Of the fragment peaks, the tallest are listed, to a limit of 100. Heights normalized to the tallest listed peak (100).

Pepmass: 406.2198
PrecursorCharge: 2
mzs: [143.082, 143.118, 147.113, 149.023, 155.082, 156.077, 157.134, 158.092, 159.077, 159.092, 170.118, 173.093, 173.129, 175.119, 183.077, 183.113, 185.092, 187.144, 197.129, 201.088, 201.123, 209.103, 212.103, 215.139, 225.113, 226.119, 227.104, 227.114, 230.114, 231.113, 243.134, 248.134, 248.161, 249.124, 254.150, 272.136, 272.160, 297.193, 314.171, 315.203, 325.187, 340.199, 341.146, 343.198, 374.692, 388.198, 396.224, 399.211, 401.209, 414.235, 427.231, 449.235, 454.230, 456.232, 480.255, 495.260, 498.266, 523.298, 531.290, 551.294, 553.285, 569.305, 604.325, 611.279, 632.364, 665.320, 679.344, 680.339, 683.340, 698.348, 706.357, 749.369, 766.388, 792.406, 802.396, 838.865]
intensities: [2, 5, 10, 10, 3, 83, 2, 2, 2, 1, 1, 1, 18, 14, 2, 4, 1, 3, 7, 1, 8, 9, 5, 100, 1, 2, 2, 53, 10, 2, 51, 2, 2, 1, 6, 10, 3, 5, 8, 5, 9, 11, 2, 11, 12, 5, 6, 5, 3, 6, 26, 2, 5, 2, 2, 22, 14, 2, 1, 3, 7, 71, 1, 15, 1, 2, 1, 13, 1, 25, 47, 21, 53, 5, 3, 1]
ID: LEAASLAH
P(correct): 0.99
Modifications: none | Chemical formula: C35H58N10O12 | Precursor error: +1.8 ppm | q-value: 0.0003 | Cleavage: one end was not made by the enzyme | Order taken from the database: none
Annotated peaks: 143.08: internal-AA | 156.08: y1 | 159.08: internal-AS | 173.09: internal-EA-CO | 173.13: internal-SL-CO | 183.08: internal-EA-H2O | 183.11: internal-SL-H2O | 201.09: internal-EA | 201.12: internal-SL | 209.10: y2-H2O | 212.10: internal-AAS-H2O | 215.14: a2 | 227.11: y2 | 230.11: internal-AAS | 243.13: b2 | 254.15: internal-ASL-H2O | 272.16: internal-ASL | 314.17: b3 | 340.20: y3 | 343.20: internal-AASL | 427.23: y4 | 454.23: b5-H2O | 480.26: y5-H2O | 498.27: y5 | 551.29: y6-H2O | 569.31: y6 | 680.34: y7-H2O | 698.35: y7

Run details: This one is from Mus musculus. Sample details: material: RNA pull-down eluate from differentiated neuronal cell lysate; extract: desthiobiotinylated RNA affinity purification. The enzyme used for digestion was trypsin. MS used: Q Exactive HF. These are deconvoluted peaks, so an ion of higher charge, the precursor included, can appear at its 1+ m/z.